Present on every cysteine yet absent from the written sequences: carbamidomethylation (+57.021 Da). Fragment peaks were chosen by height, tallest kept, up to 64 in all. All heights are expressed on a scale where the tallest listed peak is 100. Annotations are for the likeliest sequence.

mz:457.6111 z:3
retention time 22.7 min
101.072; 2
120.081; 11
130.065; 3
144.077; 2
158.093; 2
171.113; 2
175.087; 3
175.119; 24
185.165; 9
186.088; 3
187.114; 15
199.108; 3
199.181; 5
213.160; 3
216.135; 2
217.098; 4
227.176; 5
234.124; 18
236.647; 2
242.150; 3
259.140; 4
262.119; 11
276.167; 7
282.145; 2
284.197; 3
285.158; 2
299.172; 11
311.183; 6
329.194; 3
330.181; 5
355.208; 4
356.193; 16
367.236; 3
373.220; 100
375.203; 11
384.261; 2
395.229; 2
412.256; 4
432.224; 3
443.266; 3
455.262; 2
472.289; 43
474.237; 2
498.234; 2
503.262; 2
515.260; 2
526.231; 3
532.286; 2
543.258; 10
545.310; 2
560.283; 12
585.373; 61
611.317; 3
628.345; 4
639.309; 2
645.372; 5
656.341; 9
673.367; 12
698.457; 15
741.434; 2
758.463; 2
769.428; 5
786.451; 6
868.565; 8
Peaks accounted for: {"Q immonium": 101.072, "F immonium": 120.081, "y1-NH3": 158.093, "int. GL": 171.113, "y1": 175.119, "int. LV-CO": 185.165, "int. QG": 186.088, "y3++": 187.114, "int. PT": 199.108, "int. LI-CO": 199.181, "int. LV": 213.160, "int. LI": 227.176, "a2": 234.124, "y4++": 236.647, "int. IQ": 242.150, "y2-NH3": 259.140, "b2": 262.119, "y2": 276.167, "int. GLI": 284.197, "int. IQG": 299.172, "y3-H2O": 355.208, "y3-NH3": 356.193, "y3": 373.220, "b3": 375.203, "int. IQGL": 412.256, "y4-NH3": 455.262, "y4": 472.289, "b4": 503.262, "a5": 532.286, "b5-NH3": 543.258, "b5": 560.283, "y5": 585.373, "a6": 645.372, "b6-NH3": 656.341, "b6": 673.367, "y6": 698.457, "a7": 758.463, "b7-NH3": 769.428, "b7": 786.451, "y8": 868.565}
Putative IDs:
1) NFIQGLILVPTR: 99%
PTMs: none; Explained intensity: 87%; Backbone bonds with an ion: 10 of 11; Source protein: RNA helicase (PF3D7_0320800, O97285); Species: Plasmodium falciparum

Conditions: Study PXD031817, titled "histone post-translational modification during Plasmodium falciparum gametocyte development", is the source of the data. Organism of origin: Plasmodium falciparum 3D7. Experimental condition: strain: 3D7; material: gametocytes; extract: acid-extracted histones, in-gel digest. The protease here was trypsin. Instrument: Q Exactive Plus.